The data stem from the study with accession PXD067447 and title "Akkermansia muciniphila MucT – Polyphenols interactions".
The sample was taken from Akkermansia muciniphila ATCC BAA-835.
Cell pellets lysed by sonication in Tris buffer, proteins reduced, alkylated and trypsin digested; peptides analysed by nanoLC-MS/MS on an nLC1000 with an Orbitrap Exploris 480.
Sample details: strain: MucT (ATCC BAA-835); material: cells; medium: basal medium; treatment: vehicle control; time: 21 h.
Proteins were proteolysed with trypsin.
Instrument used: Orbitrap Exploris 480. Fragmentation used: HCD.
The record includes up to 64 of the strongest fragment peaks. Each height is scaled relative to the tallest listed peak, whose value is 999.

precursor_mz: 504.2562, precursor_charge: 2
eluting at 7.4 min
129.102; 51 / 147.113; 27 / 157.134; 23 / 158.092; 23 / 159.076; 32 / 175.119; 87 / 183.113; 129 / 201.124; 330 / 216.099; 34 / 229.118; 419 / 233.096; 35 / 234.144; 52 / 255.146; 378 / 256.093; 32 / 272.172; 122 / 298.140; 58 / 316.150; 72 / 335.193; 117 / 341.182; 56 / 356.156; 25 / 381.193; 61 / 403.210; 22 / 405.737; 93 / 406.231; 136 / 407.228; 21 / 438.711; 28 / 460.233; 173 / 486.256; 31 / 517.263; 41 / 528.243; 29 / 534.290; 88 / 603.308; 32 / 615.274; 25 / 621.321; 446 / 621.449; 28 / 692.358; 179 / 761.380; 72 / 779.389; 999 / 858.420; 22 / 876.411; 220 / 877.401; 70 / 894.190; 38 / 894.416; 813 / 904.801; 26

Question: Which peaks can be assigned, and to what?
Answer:
147.113 → y_1
234.144 → y_2
335.193 → y_3
406.231 → y_4
534.290 → y_5
621.321 → y_6
692.358 → y_7
779.389 → y_8
894.416 → y_9
229.118 → b_2
316.150 → b_3
129.102 → y_1-H2O
517.263 → y_5-NH3
603.308 → y_6-H2O
761.380 → y_8-H2O
381.193 → y_8-H2O^2
876.411 → y_9-H2O
438.711 → y_9-H2O^2
298.140 → b_3-H2O
201.124 → a_2
159.076 → internal SA
216.099 → internal SQ

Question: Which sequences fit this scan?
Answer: IDSASQATSK
Reliability: confident, 99%

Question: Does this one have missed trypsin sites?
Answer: None.

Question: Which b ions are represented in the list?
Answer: b2 and b3.

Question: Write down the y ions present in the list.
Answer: y1, y2, y3, y4, y5, y6, y7, y8 and y9.

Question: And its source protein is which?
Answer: Entericidin EcnAB (Amuc_0579, B2UPD9), residues 36 to 45.